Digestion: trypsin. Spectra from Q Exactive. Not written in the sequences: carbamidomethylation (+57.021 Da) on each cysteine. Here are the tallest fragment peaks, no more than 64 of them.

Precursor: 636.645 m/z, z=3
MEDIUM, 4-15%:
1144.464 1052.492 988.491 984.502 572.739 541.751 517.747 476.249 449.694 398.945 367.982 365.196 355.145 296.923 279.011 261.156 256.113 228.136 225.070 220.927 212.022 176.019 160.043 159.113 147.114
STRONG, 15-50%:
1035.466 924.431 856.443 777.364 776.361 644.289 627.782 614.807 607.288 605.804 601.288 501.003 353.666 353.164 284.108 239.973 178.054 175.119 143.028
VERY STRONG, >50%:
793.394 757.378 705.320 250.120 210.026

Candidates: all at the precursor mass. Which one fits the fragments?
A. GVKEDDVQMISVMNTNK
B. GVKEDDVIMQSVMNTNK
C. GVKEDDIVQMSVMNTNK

Best fit: C

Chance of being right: 0.99
Peaks accounted for: 147.114 y1; 261.156 y2; 476.249 y4; 517.747 y9-H2O++; 607.288 y5; 644.289 b6; 757.378 b7; 776.361 y7-NH3; 793.394 y7; 856.443 b8; 924.431 y8; 984.502 b9; 1035.466 y9-NH3; 1052.492 y9